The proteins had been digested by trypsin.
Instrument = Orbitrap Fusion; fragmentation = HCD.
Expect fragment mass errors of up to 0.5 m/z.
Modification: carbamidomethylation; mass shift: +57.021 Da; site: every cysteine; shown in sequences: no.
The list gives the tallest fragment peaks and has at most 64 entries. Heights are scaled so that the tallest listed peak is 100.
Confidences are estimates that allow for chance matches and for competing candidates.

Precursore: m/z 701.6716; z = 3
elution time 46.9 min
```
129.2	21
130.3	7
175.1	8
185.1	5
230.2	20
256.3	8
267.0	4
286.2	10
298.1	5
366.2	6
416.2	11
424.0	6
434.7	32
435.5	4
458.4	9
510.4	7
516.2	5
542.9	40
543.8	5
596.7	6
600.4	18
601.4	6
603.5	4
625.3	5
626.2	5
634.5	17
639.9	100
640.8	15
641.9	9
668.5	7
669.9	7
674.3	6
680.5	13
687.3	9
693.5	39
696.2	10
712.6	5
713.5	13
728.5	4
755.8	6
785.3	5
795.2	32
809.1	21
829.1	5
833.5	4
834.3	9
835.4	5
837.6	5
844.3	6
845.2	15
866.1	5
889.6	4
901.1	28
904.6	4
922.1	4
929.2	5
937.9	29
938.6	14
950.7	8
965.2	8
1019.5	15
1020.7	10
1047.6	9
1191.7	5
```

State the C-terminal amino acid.
Arginine (R).

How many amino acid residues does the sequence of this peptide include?
Its length is 19 residues.

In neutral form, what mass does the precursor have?
2101.993 Da, from (m/z − 1.00728) × 3.

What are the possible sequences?
1. TKWVYSFGDGKAEGEAAMR | 99%

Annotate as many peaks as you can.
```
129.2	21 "unknown"
130.3	7 "unknown"
175.1	8 "y1"
185.1	5 "unknown"
230.2	20 "b2"
256.3	8 "unknown"
267.0	4 "unknown"
286.2	10 "unknown"
298.1	5 "unknown"
366.2	6 "unknown"
416.2	11 "b3"
424.0	6 "unknown"
434.7	32 "unknown"
435.5	4 "unknown"
458.4	9 "unknown"
510.4	7 "y10 2+"
516.2	5 "unknown"
542.9	40 "b9 2+"
543.8	5 "unknown"
596.7	6 "unknown"
600.4	18 "b17 3+"
601.4	6 "unknown"
603.5	4 "unknown"
625.3	5 "unknown"
626.2	5 "unknown"
634.5	17 "y6"
639.9	100 "unknown"
640.8	15 "unknown"
641.9	9 "unknown"
668.5	7 "unknown"
669.9	7 "y13 2+"
674.3	6 "unknown"
680.5	13 "unknown"
687.3	9 "unknown"
693.5	39 "unknown"
696.2	10 "unknown"
712.6	5 "unknown"
713.5	13 "y14 2+"
728.5	4 "unknown"
755.8	6 "unknown"
785.3	5 "unknown"
795.2	32 "y15 2+"
809.1	21 "unknown"
829.1	5 "unknown"
833.5	4 "unknown"
834.3	9 "y8"
835.4	5 "y8 iso1"
837.6	5 "unknown"
844.3	6 "unknown"
845.2	15 "unknown"
866.1	5 "unknown"
889.6	4 "unknown"
901.1	28 "unknown"
904.6	4 "unknown"
922.1	4 "unknown"
929.2	5 "unknown"
937.9	29 "y17 2+"
938.6	14 "unknown"
950.7	8 "unknown"
965.2	8 "b18 2+"
1019.5	15 "y10"
1020.7	10 "y10 iso1"
1047.6	9 "unknown"
1191.7	5 "y12"
```

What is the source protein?
Pyruvate, phosphate dikinase (ppdK, A0A1P8QT29), residues 2 to 20 (shared; other genes: 1).

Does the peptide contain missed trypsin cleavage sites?
2, after K2 and K11.